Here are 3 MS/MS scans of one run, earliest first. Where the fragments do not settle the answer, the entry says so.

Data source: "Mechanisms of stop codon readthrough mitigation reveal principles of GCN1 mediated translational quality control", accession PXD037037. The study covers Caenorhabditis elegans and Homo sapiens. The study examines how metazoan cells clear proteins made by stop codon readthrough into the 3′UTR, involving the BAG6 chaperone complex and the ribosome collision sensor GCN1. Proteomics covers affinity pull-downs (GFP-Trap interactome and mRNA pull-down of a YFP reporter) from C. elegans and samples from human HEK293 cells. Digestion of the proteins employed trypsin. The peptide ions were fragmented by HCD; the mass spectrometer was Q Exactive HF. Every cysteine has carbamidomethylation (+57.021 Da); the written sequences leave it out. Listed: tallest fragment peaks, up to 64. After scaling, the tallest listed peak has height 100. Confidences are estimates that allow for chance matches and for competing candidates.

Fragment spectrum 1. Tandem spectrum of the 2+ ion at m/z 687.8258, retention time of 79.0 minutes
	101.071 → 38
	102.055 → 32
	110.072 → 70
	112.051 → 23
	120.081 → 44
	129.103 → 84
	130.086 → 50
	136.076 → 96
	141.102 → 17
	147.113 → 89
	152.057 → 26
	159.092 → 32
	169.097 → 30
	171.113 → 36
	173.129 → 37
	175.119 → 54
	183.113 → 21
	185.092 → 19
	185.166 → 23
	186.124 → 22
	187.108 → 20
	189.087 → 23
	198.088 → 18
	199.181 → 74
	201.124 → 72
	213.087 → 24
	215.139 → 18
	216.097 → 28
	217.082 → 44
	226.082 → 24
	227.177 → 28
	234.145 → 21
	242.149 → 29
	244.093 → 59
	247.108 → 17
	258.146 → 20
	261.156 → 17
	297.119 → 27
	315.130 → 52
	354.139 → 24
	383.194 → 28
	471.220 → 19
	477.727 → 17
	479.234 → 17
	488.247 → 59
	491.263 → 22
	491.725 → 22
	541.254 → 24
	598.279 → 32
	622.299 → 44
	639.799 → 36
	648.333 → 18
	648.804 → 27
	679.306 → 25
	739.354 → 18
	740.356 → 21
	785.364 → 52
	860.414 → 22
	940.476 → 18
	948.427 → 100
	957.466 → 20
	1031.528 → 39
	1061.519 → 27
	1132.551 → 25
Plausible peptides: unknown
A peptide near this m/z would explain some peaks: QDAIYYMAGTSR, charge 2, m/z 688.32; its peaks: 175.119 [y1] | 244.093 [b2] | 315.130 [b3] | 622.299 [y6] | 785.364 [y7] | 948.427 [y8] | 1132.551 [y10]

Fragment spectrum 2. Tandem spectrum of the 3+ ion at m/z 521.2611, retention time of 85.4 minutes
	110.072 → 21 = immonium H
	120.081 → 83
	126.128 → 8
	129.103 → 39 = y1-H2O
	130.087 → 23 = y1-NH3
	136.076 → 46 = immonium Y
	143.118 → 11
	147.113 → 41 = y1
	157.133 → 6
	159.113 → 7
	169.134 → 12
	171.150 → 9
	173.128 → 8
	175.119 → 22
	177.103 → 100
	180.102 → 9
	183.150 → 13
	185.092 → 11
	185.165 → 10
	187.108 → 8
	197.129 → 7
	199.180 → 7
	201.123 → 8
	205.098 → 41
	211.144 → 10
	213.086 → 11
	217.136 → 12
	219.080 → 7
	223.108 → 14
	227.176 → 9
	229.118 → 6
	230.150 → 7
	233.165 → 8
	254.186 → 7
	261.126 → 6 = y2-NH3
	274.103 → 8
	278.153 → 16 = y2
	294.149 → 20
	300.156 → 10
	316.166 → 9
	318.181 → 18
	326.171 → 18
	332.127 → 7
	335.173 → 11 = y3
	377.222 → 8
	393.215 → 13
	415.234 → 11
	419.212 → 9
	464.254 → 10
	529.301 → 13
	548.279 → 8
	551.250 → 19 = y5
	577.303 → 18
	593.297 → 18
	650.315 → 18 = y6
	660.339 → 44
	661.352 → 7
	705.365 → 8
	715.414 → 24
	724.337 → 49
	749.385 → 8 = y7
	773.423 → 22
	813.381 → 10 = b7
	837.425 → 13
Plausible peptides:
#1 QYHLDGVVVSEGMK 75%

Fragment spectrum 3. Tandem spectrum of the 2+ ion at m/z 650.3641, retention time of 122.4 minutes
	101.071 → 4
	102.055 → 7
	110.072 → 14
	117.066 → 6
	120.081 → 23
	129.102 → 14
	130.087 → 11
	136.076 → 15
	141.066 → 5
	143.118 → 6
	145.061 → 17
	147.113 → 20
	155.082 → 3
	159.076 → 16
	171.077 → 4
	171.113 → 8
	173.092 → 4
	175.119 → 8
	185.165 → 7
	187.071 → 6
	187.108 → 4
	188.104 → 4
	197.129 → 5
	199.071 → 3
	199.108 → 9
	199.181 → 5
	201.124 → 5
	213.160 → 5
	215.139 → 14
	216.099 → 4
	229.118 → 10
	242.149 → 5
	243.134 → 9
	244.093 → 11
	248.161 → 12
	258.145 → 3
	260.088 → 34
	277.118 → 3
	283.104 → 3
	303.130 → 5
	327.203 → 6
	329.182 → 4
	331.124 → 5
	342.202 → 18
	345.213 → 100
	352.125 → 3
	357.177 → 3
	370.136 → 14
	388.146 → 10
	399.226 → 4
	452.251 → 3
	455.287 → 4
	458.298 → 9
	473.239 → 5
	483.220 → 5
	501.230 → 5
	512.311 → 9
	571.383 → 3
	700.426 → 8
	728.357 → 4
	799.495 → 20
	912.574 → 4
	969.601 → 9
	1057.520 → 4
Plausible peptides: unidentified